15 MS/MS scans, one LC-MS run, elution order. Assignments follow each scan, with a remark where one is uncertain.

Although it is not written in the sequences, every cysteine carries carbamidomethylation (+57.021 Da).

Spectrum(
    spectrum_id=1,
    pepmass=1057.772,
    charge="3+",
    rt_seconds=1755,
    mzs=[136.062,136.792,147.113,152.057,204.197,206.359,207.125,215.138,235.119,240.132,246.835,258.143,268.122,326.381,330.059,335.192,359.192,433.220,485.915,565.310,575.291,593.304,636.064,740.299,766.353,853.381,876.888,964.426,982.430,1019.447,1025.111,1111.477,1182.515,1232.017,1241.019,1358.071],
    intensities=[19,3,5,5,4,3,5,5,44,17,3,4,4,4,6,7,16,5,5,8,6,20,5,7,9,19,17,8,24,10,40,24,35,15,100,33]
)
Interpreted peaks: 147.113 is y1 +K, 335.192 is y3 +TS, 766.353 is y7, 853.381 is y8 +S, 982.430 is y9 +E, 1111.477 is y10 +E, 1182.515 is y11 +A, 258.143 is b3 +GSL, 359.192 is b4 +T, 593.304 is b6 +PH, 964.426 is y9-H2O, 1241.019 is y24-H3PO4++, 1358.071 is y26-H3PO4++, 240.132 is b3-H2O, 575.291 is b6-H2O, 565.310 is a6, 1025.111 is parent-H3PO4+++, 207.125 is internal PH-CO, 215.138 is internal LT, 235.119 is internal PH, 433.220 is internal TPHP
Suggested sequence: GSLTPHPAACDKDGQTDS(ph)AAEESSSQETSK (50%) or GSLTPHPAACDKDGQT(ph)DSAAEESSSQETSK (35%)
The site of the modification is ambiguous.

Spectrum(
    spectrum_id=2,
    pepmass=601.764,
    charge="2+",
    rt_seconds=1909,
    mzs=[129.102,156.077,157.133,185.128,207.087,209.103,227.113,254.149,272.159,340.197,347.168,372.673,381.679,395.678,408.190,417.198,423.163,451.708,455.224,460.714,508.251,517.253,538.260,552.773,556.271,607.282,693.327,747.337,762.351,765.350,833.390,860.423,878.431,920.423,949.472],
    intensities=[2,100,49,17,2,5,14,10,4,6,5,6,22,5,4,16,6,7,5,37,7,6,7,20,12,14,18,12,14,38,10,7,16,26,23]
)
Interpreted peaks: 156.077 is y1 +H, 227.113 is y2 +A, 340.197 is y3 +L, 455.224 is y4 +D, 556.271 is y5 +T, 693.327 is y6 +H, 347.168 is y6++, 185.128 is b2 +AL, 272.159 is b3 +S, 209.103 is y2-H2O, 538.260 is y5-H2O, 762.351 is y7-H3PO4, 381.679 is y7-H3PO4++, 833.390 is y8-H3PO4, 417.198 is y8-H3PO4++, 920.423 is y9-H3PO4, 460.714 is y9-H3PO4++, 517.253 is y10-H3PO4++, 254.149 is b3-H2O, 765.350 is b8-H3PO4, 423.163 is b8-H2O++, 878.431 is b9-H3PO4, 949.472 is b10-H3PO4, 157.133 is a2, 552.773 is parent-H3PO4++
Suggested sequence: ALSAS(ph)HTDLAH (99%)

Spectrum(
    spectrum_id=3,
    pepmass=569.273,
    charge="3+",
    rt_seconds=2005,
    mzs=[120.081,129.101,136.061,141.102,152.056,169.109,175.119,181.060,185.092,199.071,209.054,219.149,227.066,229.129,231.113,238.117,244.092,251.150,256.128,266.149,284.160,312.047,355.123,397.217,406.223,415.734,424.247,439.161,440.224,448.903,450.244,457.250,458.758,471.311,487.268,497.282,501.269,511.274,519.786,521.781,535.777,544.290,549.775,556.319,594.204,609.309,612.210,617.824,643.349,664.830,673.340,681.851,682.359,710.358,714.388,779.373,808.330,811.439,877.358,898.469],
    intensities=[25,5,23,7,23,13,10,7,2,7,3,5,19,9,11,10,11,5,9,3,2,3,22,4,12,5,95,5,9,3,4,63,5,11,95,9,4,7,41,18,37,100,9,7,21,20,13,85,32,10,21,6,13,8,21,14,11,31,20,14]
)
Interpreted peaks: 175.119 is y1 +R, 457.250 is y4 +PGQ, 229.129 is y4++, 556.319 is y5 +V, 643.349 is y6 +S, 714.388 is y7 +A, 811.439 is y8 +P, 406.223 is y8++, 898.469 is y9 +S, 612.210 is b5, 808.330 is b7 +PV, 440.224 is y4-NH3, 397.217 is y8-H2O++, 594.204 is b5-H2O, 710.358 is b7-H3PO4, 877.358 is b8-H2O, 238.117 is internal SPA-H2O, 256.128 is internal SPA, 266.149 is internal PVS-H2O, 284.160 is internal PVS
Suggested sequence: RNSSS(ph)PVSPASVPGQR (40%) or RNS(ph)SSPVSPASVPGQR (40%) or RNSS(ph)SPVSPASVPGQR (15%)
The site of the modification is ambiguous.

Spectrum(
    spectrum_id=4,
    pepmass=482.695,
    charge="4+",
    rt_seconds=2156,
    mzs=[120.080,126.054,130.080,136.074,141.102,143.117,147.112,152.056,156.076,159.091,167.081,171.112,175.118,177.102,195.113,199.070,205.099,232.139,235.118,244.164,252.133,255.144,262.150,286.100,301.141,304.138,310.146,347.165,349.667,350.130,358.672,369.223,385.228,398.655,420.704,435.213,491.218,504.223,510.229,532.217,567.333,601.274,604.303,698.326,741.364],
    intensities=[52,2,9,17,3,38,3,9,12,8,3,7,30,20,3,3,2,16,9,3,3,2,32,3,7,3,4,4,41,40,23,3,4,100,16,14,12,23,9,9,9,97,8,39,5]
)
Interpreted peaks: 175.118 is y1 +R, 262.150 is y2 +S, 491.218 is y4 +ND, 604.303 is y5 +L, 741.364 is y6 +H, 205.099 is b2 +GF, 177.102 is a2, 120.080 is imm F, 136.074 is imm Y
Suggested sequence: GFTDS(ph)PHYSDHLNDSR (45%) or GFTDSPHY(ph)SDHLNDSR (25%) or GFT(ph)DSPHYSDHLNDSR (10%) or GFTDSPHYS(ph)DHLNDSR (10%)
The site of the modification is ambiguous.

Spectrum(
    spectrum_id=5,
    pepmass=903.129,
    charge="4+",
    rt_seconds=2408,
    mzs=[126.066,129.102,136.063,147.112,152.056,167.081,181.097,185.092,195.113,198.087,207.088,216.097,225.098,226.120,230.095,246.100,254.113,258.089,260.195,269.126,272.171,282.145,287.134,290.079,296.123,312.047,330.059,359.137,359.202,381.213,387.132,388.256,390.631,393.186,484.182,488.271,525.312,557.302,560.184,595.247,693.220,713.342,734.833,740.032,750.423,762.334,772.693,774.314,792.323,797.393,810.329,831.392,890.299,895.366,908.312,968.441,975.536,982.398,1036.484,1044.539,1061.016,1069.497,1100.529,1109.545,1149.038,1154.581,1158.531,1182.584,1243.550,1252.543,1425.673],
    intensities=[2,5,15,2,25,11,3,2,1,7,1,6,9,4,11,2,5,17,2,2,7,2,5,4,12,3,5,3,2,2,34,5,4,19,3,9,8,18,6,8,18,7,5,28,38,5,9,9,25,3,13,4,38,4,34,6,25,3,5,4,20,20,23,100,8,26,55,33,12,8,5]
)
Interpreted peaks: 147.112 is y1 +K, 260.195 is y2 +L, 388.256 is y3 +Q, 525.312 is y4 +H, 750.423 is y6 +PQ, 975.536 is y8 +PQ, 488.271 is y8++, 968.441 is y17++, 1158.531 is y21++, 772.693 is y21+++, 225.098 is b2 +HS, 693.220 is b6, 390.631 is b7++ +S, 908.312 is b8 +Q, 129.102 is y1-H2O, 734.833 is y13-NH3++, 1061.016 is y20-H3PO4++, 1109.545 is y21-H3PO4++, 207.088 is b2-H2O, 393.186 is b4-H3PO4, 560.184 is b5-H2O, 595.247 is b6-H3PO4, 810.329 is b8-H3PO4, 890.299 is b8-H2O, 167.081 is internal PS-H2O, 185.092 is internal PS, 195.113 is internal PP, 198.087 is internal SQ-H2O, 216.097 is internal SQ, 226.120 is internal QP, 230.095 is internal PC-CO, 258.089 is internal PC, 282.145 is internal PPS, 290.079 is internal CE, 381.213 is internal PPSV, 387.132 is internal PCE, 484.182 is internal PCEP
Suggested sequence: HSS(ph)VSDSQPCEPPSVGTEYSQGAS(ph)PQPQHQLK (60%) or HSSVS(ph)DSQPCEPPSVGTEYSQGAS(ph)PQPQHQLK (10%) or HS(ph)SVSDSQPCEPPSVGTEYSQGAS(ph)PQPQHQLK (10%)
The site of the modification is ambiguous.

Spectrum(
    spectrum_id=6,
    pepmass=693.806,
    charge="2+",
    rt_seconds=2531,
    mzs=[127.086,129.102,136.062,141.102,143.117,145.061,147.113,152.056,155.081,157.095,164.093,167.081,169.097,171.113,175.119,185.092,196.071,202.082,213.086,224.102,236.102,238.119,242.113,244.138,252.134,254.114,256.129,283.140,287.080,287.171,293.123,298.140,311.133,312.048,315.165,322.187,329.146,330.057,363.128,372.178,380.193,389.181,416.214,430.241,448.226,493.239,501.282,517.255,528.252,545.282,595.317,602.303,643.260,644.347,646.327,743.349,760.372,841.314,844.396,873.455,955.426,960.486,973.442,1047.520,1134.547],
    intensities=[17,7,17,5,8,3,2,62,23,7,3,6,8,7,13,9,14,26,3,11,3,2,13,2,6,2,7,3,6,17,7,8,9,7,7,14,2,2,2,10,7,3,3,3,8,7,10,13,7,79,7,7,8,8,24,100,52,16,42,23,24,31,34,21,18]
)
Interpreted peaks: 175.119 is y1 +R, 322.187 is y2 +F, 643.260 is y5 +PGS(ph), 155.081 is b2 +GP, 242.113 is b3 +S, 329.146 is b4 +S, 448.226 is y4-H3PO4, 545.282 is y5-H3PO4, 646.327 is y6-H3PO4, 760.372 is y7-H3PO4, 873.455 is y8-H3PO4, 960.486 is y9-H3PO4, 1047.520 is y10-H3PO4, 1134.547 is y11-H3PO4, 224.102 is b3-H2O, 311.133 is b4-H2O, 127.086 is a2, 157.095 is internal PS-CO, 167.081 is internal PS-H2O, 185.092 is internal PS, 238.119 is internal TPG-H2O, 256.129 is internal TPG, 315.165 is internal SLN, 416.214 is internal SLNT
Suggested sequence: GPSSSLNTPGS(ph)FR (99%)

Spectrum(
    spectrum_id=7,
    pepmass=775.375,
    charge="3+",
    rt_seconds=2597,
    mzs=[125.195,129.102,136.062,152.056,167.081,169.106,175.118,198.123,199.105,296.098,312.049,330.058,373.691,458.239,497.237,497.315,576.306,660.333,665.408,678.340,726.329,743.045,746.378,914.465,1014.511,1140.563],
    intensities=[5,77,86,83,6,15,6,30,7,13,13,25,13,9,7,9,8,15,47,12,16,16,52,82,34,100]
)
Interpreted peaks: 175.118 is y1 +R, 746.378 is y8, 373.691 is y8++, 914.465 is y10 +PA, 1140.563 is y12 +PE, 296.098 is b2 +KS(ph), 198.123 is b2-H3PO4, 458.239 is internal TMKP
Suggested sequence: KS(ph)PFGGLGTMKPEPAPTSAGASR (55%)

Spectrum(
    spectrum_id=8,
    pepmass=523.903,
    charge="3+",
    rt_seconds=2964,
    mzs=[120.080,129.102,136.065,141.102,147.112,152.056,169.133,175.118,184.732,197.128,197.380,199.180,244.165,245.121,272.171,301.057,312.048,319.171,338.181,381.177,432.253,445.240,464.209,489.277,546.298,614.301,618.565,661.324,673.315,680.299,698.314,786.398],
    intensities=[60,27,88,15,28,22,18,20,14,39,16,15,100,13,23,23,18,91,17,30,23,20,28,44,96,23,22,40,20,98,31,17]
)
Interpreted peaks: 175.118 is y1 +R, 319.171 is y3 +SG, 432.253 is y4 +I, 489.277 is y5 +G, 546.298 is y6 +G, 661.324 is y7 +D, 698.314 is b7-H3PO4, 381.177 is internal PPGE, 120.080 is imm F
Suggested sequence: FST(ph)PPGELDGGISGR (65%) or FS(ph)TPPGELDGGISGR (35%)
The site of the modification is ambiguous.

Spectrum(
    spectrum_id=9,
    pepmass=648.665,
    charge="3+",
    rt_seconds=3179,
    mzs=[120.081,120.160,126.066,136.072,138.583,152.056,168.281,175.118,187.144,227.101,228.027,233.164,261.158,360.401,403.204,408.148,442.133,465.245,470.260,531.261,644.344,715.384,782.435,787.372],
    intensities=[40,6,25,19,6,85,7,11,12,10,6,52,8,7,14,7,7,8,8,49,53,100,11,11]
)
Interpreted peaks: 175.118 is y1 +R, 403.204 is y3 +NN, 531.261 is y4 +Q, 644.344 is y5 +L, 715.384 is y6 +A, 261.158 is b2 +FI, 787.372 is b8, 233.164 is a2, 227.101 is internal PE, 120.081 is imm F
Suggested sequence: FIADGGPEVETIALQNNR (90%)

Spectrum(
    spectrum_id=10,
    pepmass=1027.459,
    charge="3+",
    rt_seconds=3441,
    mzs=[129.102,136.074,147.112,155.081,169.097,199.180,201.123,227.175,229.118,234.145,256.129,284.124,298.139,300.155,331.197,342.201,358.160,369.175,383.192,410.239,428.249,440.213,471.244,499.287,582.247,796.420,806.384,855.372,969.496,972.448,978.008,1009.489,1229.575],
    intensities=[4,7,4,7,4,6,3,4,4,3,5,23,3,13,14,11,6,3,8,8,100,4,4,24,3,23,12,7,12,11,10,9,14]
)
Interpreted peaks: 147.112 is y1 +K, 234.145 is y2 +S, 331.197 is y3 +P, 428.249 is y4 +P, 499.287 is y5 +A, 796.420 is y8 +PAE, 855.372 is y17++, 227.175 is b2 +LI, 342.201 is b3 +D, 972.448 is b9, 129.102 is y1-H2O, 410.239 is y4-H2O, 1009.489 is y11-H3PO4, 1229.575 is y13-H3PO4, 806.384 is y17-H3PO4++, 199.180 is a2, 155.081 is internal PG, 169.097 is internal PA, 201.123 is internal ID-CO, 229.118 is internal ID, 284.124 is internal PGE, 298.139 is internal PAE, 358.160 is internal DLE, 369.175 is internal PAEA, 383.192 is internal PGEV, 440.213 is internal PGEVG, 471.244 is internal IDLE, 136.074 is imm Y
Suggested sequence: LIDLEDSADVGDQPGEVGYSGS(ph)PAEAPPSK (65%) or LIDLEDSADVGDQPGEVGYS(ph)GSPAEAPPSK (25%)
The site of the modification is ambiguous.

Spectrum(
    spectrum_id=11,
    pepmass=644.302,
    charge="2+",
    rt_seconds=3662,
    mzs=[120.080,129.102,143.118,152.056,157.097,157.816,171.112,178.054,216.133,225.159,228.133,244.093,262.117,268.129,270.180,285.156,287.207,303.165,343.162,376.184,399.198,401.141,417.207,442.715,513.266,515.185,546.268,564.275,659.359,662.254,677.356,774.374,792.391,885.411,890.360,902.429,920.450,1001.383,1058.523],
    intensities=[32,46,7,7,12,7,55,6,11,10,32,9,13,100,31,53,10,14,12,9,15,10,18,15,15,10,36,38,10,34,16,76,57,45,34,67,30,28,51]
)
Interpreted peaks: 401.141 is y3 +SS(ph)K, 515.185 is y4 +N, 662.254 is y5 +F, 890.360 is y7 +DL, 171.112 is b2 +LG, 270.180 is b3 +V, 513.266 is b5 +QD, 129.102 is y1-H2O, 216.133 is y2-H3PO4, 303.165 is y3-H3PO4, 417.207 is y4-H3PO4, 564.275 is y5-H3PO4, 677.356 is y6-H3PO4, 792.391 is y7-H3PO4, 920.450 is y8-H3PO4, 143.118 is a2, 157.097 is internal GV, 228.133 is internal VQ, 244.093 is internal QD, 262.117 is internal FN, 285.156 is internal GVQ, 343.162 is internal VQD, 376.184 is internal DLF, 120.080 is imm F
Suggested sequence: LGVQDLFNSS(ph)K (75%) or LGVQDLFNS(ph)SK (25%)
The site of the modification is ambiguous.

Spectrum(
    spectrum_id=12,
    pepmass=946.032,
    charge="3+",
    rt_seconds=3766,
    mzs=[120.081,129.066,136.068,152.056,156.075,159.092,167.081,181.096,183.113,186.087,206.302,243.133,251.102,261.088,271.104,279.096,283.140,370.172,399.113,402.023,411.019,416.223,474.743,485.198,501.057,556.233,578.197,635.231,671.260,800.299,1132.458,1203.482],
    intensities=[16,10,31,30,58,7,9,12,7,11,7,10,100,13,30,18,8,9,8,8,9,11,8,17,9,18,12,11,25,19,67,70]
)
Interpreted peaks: 156.075 is y1 +H, 271.104 is y2 +D, 370.172 is y3 +V, 485.198 is y4 +D, 556.233 is y5 +A, 671.260 is y6 +D, 800.299 is y7 +E, 1132.458 is y10 +GQF, 1203.482 is y11 +A, 279.096 is b2 +DY, 261.088 is b2-H2O, 251.102 is a2, 129.066 is internal AG, 186.087 is internal GQ, 120.081 is imm F
Suggested sequence: DYEDGMEVDTT(ph)PTVAGQFEDADVDH (65%) or DYEDGMEVDT(ph)TPTVAGQFEDADVDH (15%) or DYEDGMEVDTTPT(ph)VAGQFEDADVDH (5%)
The site of the modification is ambiguous.

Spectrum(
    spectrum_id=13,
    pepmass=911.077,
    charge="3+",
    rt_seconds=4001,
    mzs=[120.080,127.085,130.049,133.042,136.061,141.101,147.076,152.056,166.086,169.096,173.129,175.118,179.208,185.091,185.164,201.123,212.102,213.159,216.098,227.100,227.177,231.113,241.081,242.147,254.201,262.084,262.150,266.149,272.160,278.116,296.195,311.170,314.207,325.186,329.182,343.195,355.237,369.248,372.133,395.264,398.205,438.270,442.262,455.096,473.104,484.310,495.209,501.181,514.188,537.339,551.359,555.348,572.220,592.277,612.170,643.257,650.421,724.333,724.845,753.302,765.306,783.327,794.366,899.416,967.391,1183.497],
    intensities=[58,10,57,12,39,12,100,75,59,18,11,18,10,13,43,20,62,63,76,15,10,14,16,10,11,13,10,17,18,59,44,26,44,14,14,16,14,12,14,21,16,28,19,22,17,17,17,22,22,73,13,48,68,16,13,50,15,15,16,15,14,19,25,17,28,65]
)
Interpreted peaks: 166.086 is y1 +F, 1183.497 is y10, 213.159 is b2 +IV, 314.207 is b3 +T, 484.310 is b5 +VA, 555.348 is b6 +A, 296.195 is b3-H2O, 395.264 is b4-H2O, 537.339 is b6-H2O, 650.421 is b7-H2O, 185.164 is a2, 242.147 is internal VAA, 272.160 is internal TVA, 311.170 is internal PNV, 329.182 is internal ISQ, 343.195 is internal TVAA, 398.205 is internal PNVS, 120.080 is imm F
Suggested sequence: IVTVAAISQDS(ph)NPATPNVSTNM(ox)EEF (40%) or IVTVAAISQDSNPAT(ph)PNVSTNM(ox)EEF (35%) or IVTVAAIS(ph)QDSNPATPNVSTNM(ox)EEF (10%)
The site of the modification is ambiguous.

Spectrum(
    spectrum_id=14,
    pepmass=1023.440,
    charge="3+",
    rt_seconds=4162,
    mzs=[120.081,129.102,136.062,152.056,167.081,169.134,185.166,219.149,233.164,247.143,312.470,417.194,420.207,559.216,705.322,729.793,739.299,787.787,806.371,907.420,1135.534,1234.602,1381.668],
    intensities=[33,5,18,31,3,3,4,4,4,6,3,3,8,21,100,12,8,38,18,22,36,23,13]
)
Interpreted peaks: 420.207 is y4, 705.322 is y7 +PGM, 806.371 is y8 +T, 907.420 is y9 +T, 1135.534 is y11 +ID, 1234.602 is y12 +V, 1381.668 is y13 +F, 417.194 is b4, 129.102 is y1-H2O, 219.149 is internal FV-CO, 247.143 is internal FV, 559.216 is internal PGMSAD, 120.081 is imm F
Suggested sequence: ESLSGDTGS(ph)LSCDNALFVIDTTPGMSADK (30%) or ESLSGDTGSLS(ph)CDNALFVIDTTPGMSADK (25%) or ESLSGDT(ph)GSLSCDNALFVIDTTPGMSADK (15%) or ESLS(ph)GDTGSLSCDNALFVIDTTPGMSADK (10%)
The site of the modification is ambiguous.

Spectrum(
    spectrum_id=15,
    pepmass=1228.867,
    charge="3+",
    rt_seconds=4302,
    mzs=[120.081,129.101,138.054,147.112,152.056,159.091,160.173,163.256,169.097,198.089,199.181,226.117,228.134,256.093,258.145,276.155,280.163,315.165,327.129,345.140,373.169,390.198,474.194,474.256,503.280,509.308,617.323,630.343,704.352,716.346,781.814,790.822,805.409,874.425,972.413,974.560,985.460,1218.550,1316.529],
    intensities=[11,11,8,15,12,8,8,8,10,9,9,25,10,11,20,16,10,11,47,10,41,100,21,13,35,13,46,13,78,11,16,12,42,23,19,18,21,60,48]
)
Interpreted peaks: 147.112 is y1 +K, 276.155 is y2 +E, 390.198 is y3 +N, 503.280 is y4 +L, 617.323 is y5 +N, 704.352 is y6 +S, 805.409 is y7 +T, 972.413 is y8 +S(ph), 1316.529 is y11 +SEQ, 345.140 is b4, 129.101 is y1-H2O, 258.145 is y2-H2O, 373.169 is y3-NH3, 874.425 is y8-H3PO4, 1218.550 is y11-H3PO4, 256.093 is b3-H2O, 327.129 is b4-H2O, 474.194 is b5-H2O, 228.134 is internal NL, 315.165 is internal SNL, 120.081 is imm F
Suggested sequence: EGSAFEDDDMLVSTTTSNLLLESEQS(ph)TSNLNEK (85%)

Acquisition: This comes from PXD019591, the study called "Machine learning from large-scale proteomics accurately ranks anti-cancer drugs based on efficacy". Sample origin: Homo sapiens. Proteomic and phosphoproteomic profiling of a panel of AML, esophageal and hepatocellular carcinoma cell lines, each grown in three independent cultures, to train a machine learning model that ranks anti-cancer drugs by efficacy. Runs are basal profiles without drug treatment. Conditions of this sample: material: cancer cell line. The digest was prepared with trypsin. The mass spectrometer was Q Exactive Plus.